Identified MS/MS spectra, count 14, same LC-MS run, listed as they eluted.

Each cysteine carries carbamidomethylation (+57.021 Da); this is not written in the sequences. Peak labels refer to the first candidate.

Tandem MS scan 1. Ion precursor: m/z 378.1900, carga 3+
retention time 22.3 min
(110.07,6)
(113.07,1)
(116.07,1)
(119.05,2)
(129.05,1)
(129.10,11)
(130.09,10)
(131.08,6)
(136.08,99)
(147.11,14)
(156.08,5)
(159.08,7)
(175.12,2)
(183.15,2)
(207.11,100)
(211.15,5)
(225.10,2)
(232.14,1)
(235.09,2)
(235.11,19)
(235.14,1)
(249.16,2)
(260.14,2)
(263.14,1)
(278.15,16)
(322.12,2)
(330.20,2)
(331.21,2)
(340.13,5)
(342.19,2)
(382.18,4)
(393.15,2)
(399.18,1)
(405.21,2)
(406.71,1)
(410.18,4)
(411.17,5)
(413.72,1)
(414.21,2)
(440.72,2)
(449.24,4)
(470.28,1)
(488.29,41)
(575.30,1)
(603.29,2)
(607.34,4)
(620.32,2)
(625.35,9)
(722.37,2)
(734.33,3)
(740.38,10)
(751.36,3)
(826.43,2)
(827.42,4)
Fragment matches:
imm(H): 110.07
y1-H2O: 129.10
y1-NH3: 130.09
AS-CO internal: 131.08
imm(Y): 136.08
y1: 147.11
AS internal: 159.08
PI-CO internal: 183.15
a2: 207.11
PI internal: 211.15
b2: 235.11
y2-H2O: 260.14
y2: 278.15
SN[Deamidated]H-H2O internal: 322.12
SN[Deamidated]H internal: 340.13
PIM internal: 342.19
y7-H2O 2+: 405.21
ASN[Deamidated]H internal: 411.17
y7 2+: 414.21
y8-H2O 2+: 440.72
y4-H2O: 470.28
y4: 488.29
y5: 625.35
y6: 740.38
y7: 827.42
Candidate: AYASN[Deamidated]HPIMK
Estimated confidence: fairly high
Competing matches: n/a
Monoisotopic mass: 1131.5383 Da | Explained intensity: 86% | Bond coverage: 7 of 9 | Organism: Homo sapiens

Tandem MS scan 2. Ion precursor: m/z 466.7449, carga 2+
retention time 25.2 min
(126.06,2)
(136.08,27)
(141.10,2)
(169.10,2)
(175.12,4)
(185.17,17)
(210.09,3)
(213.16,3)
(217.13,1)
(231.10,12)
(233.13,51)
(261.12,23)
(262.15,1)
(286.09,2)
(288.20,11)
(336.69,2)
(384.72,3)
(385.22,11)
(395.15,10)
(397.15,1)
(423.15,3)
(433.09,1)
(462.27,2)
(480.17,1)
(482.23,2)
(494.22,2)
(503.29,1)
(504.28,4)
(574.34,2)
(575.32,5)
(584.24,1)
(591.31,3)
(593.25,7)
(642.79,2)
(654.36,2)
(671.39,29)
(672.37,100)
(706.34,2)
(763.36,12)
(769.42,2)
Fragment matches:
imm(Y): 136.08
PA-CO internal: 141.10
PA internal: 169.10
y1: 175.12
a2: 233.13
b2: 261.12
y2: 288.20
y6 2+: 336.69
y7 2+: 385.22
PPASQ[Deamidated] internal: 482.23
y4: 504.28
y5: 575.32
y6-H2O: 654.36
y6: 672.37
y7: 769.42
Candidate: YPPASQ[Deamidated]LR
Estimated confidence: high
Competing matches: n/a
Monoisotopic mass: 931.4763 Da | Explained intensity: 67% | Bond coverage: 6 of 7 | Organism: Homo sapiens

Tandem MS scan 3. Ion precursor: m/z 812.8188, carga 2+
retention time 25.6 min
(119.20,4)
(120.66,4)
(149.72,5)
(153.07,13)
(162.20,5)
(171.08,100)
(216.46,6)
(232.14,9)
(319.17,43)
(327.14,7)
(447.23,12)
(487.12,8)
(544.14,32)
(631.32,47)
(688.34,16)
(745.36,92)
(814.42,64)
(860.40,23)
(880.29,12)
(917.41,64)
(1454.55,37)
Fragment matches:
y2: 232.14
y3: 319.17
y5: 447.23
y7: 631.32
y8: 688.34
y9: 745.36
y10: 860.40
b8: 880.29
y11: 917.41
Candidate: [Acetyl]-EGDCGFGDGGPSGASGR
Estimated confidence: high
Competing matches: n/a
Monoisotopic mass: 1623.6220 Da | Explained intensity: 53% | Bond coverage: 8 of 16 | Organism: Homo sapiens

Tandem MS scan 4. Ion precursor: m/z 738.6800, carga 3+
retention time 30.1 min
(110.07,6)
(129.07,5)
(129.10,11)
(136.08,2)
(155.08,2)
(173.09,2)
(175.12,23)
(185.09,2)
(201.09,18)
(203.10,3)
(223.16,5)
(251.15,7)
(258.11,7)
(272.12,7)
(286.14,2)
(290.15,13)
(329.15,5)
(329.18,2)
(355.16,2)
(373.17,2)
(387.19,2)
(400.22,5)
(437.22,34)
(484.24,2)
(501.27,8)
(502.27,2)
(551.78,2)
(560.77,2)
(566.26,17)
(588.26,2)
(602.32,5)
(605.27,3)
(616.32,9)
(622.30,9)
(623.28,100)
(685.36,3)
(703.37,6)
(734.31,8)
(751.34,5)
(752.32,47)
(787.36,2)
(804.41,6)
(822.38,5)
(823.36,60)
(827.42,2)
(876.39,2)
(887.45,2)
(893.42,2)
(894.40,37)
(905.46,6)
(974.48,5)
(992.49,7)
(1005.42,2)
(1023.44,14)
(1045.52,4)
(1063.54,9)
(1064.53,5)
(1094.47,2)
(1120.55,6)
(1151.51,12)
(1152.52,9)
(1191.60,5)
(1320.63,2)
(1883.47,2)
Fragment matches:
AG internal: 129.07
AT-H2O internal: 155.08
AT internal: 173.09
y1: 175.12
TT-H2O internal: 185.09
AE internal: 201.09
TT internal: 203.10
GAE internal: 258.11
AEA internal: 272.12
y2: 290.15
AGAE internal: 329.15
b3: 329.18
AEAT internal: 373.17
b4: 400.22
y3: 437.22
b5-NH3: 484.24
b5: 501.27
b12-H2O 2+: 551.78
b12 2+: 560.77
y4: 566.26
b6: 602.32
y5-H2O: 605.27
y5: 623.28
b7-H2O: 685.36
b7: 703.37
y6-H2O: 734.31
y6: 752.32
b17-H2O 2+: 787.36
b8: 804.41
y7: 823.36
y8-H2O: 876.39
b9-H2O: 887.45
y8: 894.40
b9: 905.46
b10-H2O: 974.48
b10: 992.49
y9-H2O: 1005.42
y9: 1023.44
b11-H2O: 1045.52
b11: 1063.54
y10: 1094.47
b12: 1120.55
y11: 1151.51
b13: 1191.60
b14: 1320.63
Candidate: KAEATTTTTSAGAEAAEGQ[Deamidated]FDR
Estimated confidence: high
Competing matches: n/a
Monoisotopic mass: 2213.0084 Da | Explained intensity: 85% | Bond coverage: 19 of 21 | Organism: Homo sapiens

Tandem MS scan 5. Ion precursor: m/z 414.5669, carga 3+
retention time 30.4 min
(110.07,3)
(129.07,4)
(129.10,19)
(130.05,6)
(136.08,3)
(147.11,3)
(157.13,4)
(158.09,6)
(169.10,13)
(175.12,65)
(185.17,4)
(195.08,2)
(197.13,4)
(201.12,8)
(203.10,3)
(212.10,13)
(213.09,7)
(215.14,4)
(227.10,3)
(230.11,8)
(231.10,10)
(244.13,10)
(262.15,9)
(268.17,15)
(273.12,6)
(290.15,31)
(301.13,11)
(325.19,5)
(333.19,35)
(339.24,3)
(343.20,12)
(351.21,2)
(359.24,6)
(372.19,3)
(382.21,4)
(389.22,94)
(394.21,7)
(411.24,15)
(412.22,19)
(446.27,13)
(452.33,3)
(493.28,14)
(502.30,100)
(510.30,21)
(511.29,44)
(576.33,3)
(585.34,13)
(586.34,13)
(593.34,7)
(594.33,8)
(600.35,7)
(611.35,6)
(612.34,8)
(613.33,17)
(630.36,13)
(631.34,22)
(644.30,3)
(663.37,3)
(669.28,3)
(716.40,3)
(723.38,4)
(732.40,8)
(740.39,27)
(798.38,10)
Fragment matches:
y1-NH3: 158.09
PA internal: 169.10
y1: 175.12
VT internal: 201.12
TQ-H2O internal: 212.10
N[Deamidated]P internal: 213.09
b2-NH3: 227.10
TQ internal: 230.11
b2: 244.13
PAV internal: 268.17
y2-NH3: 273.12
y2: 290.15
TQL-H2O internal: 325.19
TQL internal: 343.20
y3-NH3: 372.19
y3: 389.22
b4-H2O: 394.21
b4: 412.22
b5-H2O: 493.28
y4: 502.30
b5: 511.29
y5-NH3: 613.33
y5: 630.36
b7-NH3: 723.38
b7: 740.39
Candidate: KN[Deamidated]PAVTQLVDR
Estimated confidence: fairly high
Competing matches: KNPAVTQ[Deamidated]LVDR, very low
The peaks do not settle the modification site.
Monoisotopic mass: 1240.6776 Da | Explained intensity: 64% | Bond coverage: 8 of 10 | Organism: Homo sapiens

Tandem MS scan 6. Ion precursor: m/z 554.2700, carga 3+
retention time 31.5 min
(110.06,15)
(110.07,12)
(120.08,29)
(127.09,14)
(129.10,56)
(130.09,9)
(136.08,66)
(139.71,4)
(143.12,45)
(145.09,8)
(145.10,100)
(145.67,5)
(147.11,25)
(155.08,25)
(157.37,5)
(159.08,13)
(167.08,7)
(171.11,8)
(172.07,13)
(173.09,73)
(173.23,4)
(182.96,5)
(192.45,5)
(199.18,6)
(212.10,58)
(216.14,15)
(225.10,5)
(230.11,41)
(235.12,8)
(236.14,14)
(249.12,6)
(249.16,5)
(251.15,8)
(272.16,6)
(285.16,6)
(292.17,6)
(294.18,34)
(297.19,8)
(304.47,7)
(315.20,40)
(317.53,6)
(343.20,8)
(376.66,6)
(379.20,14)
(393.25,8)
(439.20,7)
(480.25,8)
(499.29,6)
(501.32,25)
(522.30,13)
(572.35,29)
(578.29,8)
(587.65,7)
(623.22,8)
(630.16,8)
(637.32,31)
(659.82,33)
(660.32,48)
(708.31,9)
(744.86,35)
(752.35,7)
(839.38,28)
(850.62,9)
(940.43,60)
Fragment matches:
imm(F): 120.08
y1-H2O: 129.10
y1-NH3: 130.09
imm(Y): 136.08
GI-CO internal: 143.12
a2: 145.10
y1: 147.11
b2-H2O: 155.08
TG internal: 159.08
GI internal: 171.11
b2: 173.09
b3-H2O: 212.10
SK internal: 216.14
b3: 230.11
TGI internal: 272.16
y2: 294.18
a4: 315.20
b4: 343.20
YSK internal: 379.20
y3: 393.25
YSKT internal: 480.25
y10 2+: 578.29
y5: 637.32
y11 2+: 659.82
y11 2+ isotope: 660.32
y13 2+: 744.86
y6: 752.35
y7: 839.38
y8: 940.43
Candidate: ATGIYSKTSDDEVFK
Estimated confidence: fairly high
Competing matches: n/a
Monoisotopic mass: 1659.7992 Da | Explained intensity: 75% | Bond coverage: 11 of 14 | Organism: Homo sapiens

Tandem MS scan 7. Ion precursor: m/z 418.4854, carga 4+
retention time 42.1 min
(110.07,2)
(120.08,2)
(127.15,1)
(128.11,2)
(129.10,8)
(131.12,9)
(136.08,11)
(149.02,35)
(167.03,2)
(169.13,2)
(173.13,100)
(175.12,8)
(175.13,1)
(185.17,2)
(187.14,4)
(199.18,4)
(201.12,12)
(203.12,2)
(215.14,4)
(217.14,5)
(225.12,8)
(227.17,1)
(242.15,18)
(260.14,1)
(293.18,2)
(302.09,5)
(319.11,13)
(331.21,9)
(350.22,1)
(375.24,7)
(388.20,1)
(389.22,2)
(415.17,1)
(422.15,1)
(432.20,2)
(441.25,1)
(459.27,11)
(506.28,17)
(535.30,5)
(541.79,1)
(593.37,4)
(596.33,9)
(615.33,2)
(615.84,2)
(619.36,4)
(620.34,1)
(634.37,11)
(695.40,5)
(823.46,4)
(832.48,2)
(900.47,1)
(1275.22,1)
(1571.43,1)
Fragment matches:
imm(H): 110.07
imm(F): 120.08
a2: 173.13
y1: 175.12
LI-CO internal: 199.18
b2: 201.12
LI internal: 227.17
IQ internal: 242.15
MK internal: 260.14
y3: 331.21
MKQ internal: 388.20
IQF internal: 389.22
y4: 459.27
y9 2+: 541.79
y5: 596.33
y10 2+: 615.33
y6: 695.40
y7: 823.46
Candidate: SLIQFMKQVHQGVR
Estimated confidence: high
Competing matches: n/a
Monoisotopic mass: 1669.9086 Da | Explained intensity: 52% | Bond coverage: 9 of 13 | Organism: Homo sapiens

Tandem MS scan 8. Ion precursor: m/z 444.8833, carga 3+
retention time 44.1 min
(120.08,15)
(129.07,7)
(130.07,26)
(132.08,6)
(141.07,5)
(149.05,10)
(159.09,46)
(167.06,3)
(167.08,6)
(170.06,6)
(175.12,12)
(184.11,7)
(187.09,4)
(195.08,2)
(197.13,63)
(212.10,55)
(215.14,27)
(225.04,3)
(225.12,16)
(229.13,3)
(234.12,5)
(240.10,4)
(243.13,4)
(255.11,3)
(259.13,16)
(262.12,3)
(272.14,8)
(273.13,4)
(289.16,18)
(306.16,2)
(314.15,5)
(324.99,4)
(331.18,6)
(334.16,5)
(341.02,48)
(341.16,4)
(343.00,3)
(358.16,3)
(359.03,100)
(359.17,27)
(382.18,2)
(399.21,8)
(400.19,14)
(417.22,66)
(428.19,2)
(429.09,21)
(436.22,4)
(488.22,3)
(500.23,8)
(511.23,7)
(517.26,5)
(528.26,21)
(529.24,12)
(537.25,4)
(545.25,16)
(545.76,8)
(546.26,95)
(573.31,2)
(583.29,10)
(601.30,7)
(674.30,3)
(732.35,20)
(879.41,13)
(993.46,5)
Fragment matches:
imm(F): 120.08
imm(W): 159.09
y1: 175.12
PN-CO internal: 184.11
PN internal: 212.10
a2: 215.14
b2-H2O: 225.12
NF-CO internal: 234.12
b2: 243.13
NF internal: 262.12
y2-NH3: 272.14
y2: 289.16
FW-CO internal: 306.16
FW internal: 334.16
y5-NH3 2+: 358.16
PNF internal: 359.17
y3-H2O: 399.21
y3-NH3: 400.19
y3: 417.22
b4-H2O: 436.22
y4-H2O: 528.26
y4-NH3: 529.24
y8-NH3 2+: 537.25
PNFW internal: 545.25
y8 2+: 545.76
y4: 546.26
a5: 573.31
b5-H2O: 583.29
b5: 601.30
PNFWE internal: 674.30
y5: 732.35
y6: 879.41
y7: 993.46
Candidate: ELPNFWEQNR
Estimated confidence: high
Competing matches: n/a
Monoisotopic mass: 1331.6258 Da | Explained intensity: 59% | Bond coverage: 8 of 9 | Organism: Homo sapiens

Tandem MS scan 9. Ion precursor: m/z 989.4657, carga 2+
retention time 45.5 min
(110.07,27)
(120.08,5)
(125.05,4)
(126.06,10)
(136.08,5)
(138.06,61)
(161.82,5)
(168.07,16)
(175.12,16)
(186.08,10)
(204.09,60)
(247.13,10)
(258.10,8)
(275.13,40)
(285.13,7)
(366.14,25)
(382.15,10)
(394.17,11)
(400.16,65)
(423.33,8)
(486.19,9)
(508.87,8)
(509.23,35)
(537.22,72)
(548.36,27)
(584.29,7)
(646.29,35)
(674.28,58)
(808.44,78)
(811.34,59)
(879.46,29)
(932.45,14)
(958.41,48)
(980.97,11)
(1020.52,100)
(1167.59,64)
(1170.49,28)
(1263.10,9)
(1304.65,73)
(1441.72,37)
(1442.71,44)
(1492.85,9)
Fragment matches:
imm(H): 110.07
imm(F): 120.08
y1: 175.12
HH-CO internal: 247.13
HH internal: 275.13
FH internal: 285.13
b3-H2O: 382.15
b3: 400.16
a4: 509.23
b4: 537.22
y4: 548.36
a5: 646.29
b5: 674.28
y6: 808.44
b6: 811.34
b7: 958.41
p-NH3 2+: 980.97
y8: 1020.52
y9: 1167.59
b9: 1170.49
y10: 1304.65
y11: 1441.72
Candidate: DFHHHHFPDMEIFLR
Estimated confidence: high
Competing matches: n/a
Monoisotopic mass: 1976.9104 Da | Explained intensity: 72% | Bond coverage: 8 of 14 | Organism: Homo sapiens

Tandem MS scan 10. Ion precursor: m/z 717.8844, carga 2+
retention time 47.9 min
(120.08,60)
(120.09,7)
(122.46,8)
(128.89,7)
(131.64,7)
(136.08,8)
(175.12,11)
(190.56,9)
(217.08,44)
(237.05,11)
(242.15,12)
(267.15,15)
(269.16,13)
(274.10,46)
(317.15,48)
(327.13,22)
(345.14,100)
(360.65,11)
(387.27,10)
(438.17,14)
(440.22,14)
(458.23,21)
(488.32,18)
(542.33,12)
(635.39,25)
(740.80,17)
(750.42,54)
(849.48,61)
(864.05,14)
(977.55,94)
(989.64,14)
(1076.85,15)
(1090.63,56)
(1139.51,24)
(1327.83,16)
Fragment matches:
imm(F): 120.08
y1: 175.12
b2: 217.08
IQ internal: 242.15
b3: 274.10
a4: 317.15
b4-H2O: 327.13
b4: 345.14
y3: 387.27
b5-H2O: 440.22
b5: 458.23
y4: 488.32
y5: 635.39
y6: 750.42
y7: 849.48
y8: 977.55
y9: 1090.63
Candidate: SEGAIQVN[Deamidated]FTLVR
Estimated confidence: high
Competing matches: n/a
Monoisotopic mass: 1433.7514 Da | Explained intensity: 76% | Bond coverage: 10 of 12 | Organism: Homo sapiens

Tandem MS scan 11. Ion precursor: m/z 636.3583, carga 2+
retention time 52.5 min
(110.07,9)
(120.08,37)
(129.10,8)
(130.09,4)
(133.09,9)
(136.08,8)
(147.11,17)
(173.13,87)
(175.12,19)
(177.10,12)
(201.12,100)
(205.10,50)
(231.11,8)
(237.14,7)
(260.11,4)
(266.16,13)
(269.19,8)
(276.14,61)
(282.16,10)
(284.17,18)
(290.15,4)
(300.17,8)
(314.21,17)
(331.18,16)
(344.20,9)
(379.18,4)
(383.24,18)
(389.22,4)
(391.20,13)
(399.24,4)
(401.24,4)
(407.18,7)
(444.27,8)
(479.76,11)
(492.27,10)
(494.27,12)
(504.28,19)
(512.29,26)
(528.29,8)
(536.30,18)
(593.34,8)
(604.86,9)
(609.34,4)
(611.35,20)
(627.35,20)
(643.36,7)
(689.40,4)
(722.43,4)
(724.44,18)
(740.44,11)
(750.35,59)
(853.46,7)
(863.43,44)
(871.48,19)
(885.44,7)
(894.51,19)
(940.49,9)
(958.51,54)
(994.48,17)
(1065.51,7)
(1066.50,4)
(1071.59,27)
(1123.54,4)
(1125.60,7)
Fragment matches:
imm(H): 110.07
y1-H2O: 129.10
y1-NH3: 130.09
y1: 147.11
a2: 173.13
b2: 201.12
VH internal: 237.14
y2-H2O: 266.16
y2: 284.17
b3: 314.21
y3: 383.24
b4: 401.24
y8 2+: 479.76
y4-H2O: 494.27
y4: 512.29
y9 2+: 536.30
y5-H2O: 593.34
y5: 611.35
p-H2O 2+: 627.35
b6-H2O: 643.36
y6: 724.44
y7: 871.48
y8-CH4SO: 894.51
y8-H2O: 940.49
y8: 958.51
y9: 1071.59
b10: 1125.60
Candidate: SLLSM[Oxidation]LVEVHK
Estimated confidence: high
Competing matches: n/a
Monoisotopic mass: 1270.6955 Da | Explained intensity: 53% | Bond coverage: 9 of 10 | Organism: Homo sapiens

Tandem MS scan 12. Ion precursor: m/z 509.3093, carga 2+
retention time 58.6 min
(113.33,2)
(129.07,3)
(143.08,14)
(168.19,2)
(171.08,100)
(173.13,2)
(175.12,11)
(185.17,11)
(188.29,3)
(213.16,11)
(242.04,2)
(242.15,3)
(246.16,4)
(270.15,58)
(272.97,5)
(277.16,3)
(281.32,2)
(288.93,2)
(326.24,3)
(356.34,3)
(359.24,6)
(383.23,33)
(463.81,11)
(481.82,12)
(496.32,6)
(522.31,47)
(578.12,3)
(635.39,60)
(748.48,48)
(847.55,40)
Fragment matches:
a1: 143.08
b1: 171.08
y1: 175.12
VL-CO internal: 185.17
VL internal: 213.16
a2: 242.15
y2: 246.16
b2: 270.15
IY internal: 277.16
VLI internal: 326.24
y3: 359.24
b3: 383.23
b4: 496.32
y4: 522.31
y5: 635.39
y6: 748.48
y7: 847.55
Candidate: [Acetyl]-QVLIYLAR
Estimated confidence: high
Competing matches: n/a
Monoisotopic mass: 1016.6019 Da | Explained intensity: 90% | Bond coverage: 7 of 7 | Organism: Homo sapiens

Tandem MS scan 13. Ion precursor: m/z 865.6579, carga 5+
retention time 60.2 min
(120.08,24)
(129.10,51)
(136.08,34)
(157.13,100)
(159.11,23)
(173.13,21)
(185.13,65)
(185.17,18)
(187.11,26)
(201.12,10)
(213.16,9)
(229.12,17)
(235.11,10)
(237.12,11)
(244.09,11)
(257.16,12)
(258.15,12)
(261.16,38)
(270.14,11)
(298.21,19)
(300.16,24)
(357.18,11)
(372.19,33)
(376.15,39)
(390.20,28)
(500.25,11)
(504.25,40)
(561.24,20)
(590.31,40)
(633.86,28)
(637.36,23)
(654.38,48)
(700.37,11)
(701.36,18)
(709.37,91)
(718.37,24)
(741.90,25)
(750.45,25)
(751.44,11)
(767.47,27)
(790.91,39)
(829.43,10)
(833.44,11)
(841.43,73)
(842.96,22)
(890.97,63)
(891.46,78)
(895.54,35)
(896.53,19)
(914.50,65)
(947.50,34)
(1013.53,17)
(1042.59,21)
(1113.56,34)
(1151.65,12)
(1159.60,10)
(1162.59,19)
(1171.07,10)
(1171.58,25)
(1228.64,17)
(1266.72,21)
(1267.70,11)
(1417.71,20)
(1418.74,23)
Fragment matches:
imm(F): 120.08
y1-H2O: 129.10
imm(Y): 136.08
a2: 157.13
SV-CO internal: 159.11
SL-CO internal: 173.13
b2: 185.13
LV-CO internal: 185.17
SV internal: 187.11
SL internal: 201.12
LV internal: 213.16
LD internal: 229.12
FS internal: 235.11
EN internal: 244.09
QK internal: 257.16
SVA internal: 258.15
y2: 261.16
b3: 298.21
ALD internal: 300.16
IEN internal: 357.18
y3-H2O: 372.19
PYD internal: 376.15
y3: 390.20
QKQD internal: 500.25
PYDK internal: 504.25
y5: 590.31
b11 2+: 633.86
b6-NH3: 637.36
b6: 654.38
y6-H2O: 700.37
y6-NH3: 701.36
y12 2+: 709.37
y6: 718.37
b13-H2O 2+: 741.90
b7-NH3: 750.45
b7: 767.47
y13 2+: 790.91
y14 2+: 841.43
y15 2+: 890.97
y15 2+ isotope: 891.46
b8: 895.54
y8: 914.50
y16 2+: 947.50
y9: 1042.59
y20 2+: 1113.56
y21 2+: 1171.07
y21 2+ isotope: 1171.58
b11: 1266.72
Candidate: AIIENLIQKQDFSLSVALDGGSMLVTYPYDKPVQTVENK
Estimated confidence: high
Competing matches: n/a
Monoisotopic mass: 4323.2348 Da | Explained intensity: 86% | Bond coverage: 19 of 38 | Organism: Homo sapiens

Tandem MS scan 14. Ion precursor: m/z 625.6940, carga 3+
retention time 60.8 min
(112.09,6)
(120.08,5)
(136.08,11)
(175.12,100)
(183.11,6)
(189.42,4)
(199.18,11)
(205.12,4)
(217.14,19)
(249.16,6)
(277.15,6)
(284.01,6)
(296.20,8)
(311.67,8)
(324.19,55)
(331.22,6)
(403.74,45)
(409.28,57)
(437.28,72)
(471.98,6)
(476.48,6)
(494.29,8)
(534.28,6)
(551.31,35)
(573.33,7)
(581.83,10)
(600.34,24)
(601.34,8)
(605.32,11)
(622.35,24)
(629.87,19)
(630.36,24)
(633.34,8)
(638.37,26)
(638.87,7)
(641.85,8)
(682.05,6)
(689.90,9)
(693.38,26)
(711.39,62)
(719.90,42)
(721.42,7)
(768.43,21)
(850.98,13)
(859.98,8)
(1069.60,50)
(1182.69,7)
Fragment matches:
imm(R-NH3): 112.09
imm(Y): 136.08
y1: 175.12
a2: 183.11
IY-CO internal: 249.16
IY internal: 277.15
a3: 296.20
y5 2+: 311.67
b3: 324.19
y2: 331.22
y7 2+: 403.74
a4: 409.28
b4: 437.28
y3: 494.29
y4-NH3: 534.28
y4: 551.31
y10 2+: 581.83
b5: 600.34
y5-NH3: 605.32
y5: 622.35
y11-NH3 2+: 629.87
y11-NH3 2+ isotope: 630.36
y11 2+: 638.37
y6: 693.38
y12-NH3 2+: 711.39
y12 2+: 719.90
b15 2+: 850.98
b9: 1069.60
b10: 1182.69
Candidate: [Gln->pyro-Glu]-QVLIYLARELAAGYRR
Estimated confidence: high
Competing matches: n/a
Monoisotopic mass: 1874.0527 Da | Explained intensity: 84% | Bond coverage: 11 of 15 | Organism: Homo sapiens

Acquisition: The biological source of the sample is Homo sapiens. Proteins were subjected to digestion with trypsin. The experiment used HCD for fragmentation.